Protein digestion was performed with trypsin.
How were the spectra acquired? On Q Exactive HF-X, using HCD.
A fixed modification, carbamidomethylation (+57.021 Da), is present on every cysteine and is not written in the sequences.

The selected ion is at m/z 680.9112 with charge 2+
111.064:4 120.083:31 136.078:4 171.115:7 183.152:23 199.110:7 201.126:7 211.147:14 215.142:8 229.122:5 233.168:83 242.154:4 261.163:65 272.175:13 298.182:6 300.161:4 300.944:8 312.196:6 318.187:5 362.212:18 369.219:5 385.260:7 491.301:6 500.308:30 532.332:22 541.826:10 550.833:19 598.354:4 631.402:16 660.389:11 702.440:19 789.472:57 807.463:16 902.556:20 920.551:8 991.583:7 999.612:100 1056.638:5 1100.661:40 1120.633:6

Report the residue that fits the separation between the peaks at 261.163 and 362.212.
The residue mass of threonine (T) is 101.048, which matches the gap of 101.049.

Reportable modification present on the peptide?
None to report.

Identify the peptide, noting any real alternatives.
FITPLSAVFLPR
How sure: 99%

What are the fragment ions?
y9 999.612
a2 233.168
b2 261.163
y7 789.472
y10 1100.661
Imm-F 120.083
y9²⁺ 500.308
internal-PL-CO 183.152
y4 532.332
y8 902.556
y10²⁺ 550.833
y6 702.440
b3 362.212
y5 631.402
internal-PL 211.147
y2 272.175
y10-H2O²⁺ 541.826
internal-IT 215.142
internal-AV 171.115
internal-LS 201.126
y3 385.260
internal-TP 199.110
internal-ITP 312.196
internal-PLS 298.182
y9-H2O²⁺ 491.301
internal-PLSA 369.219
internal-AVF 318.187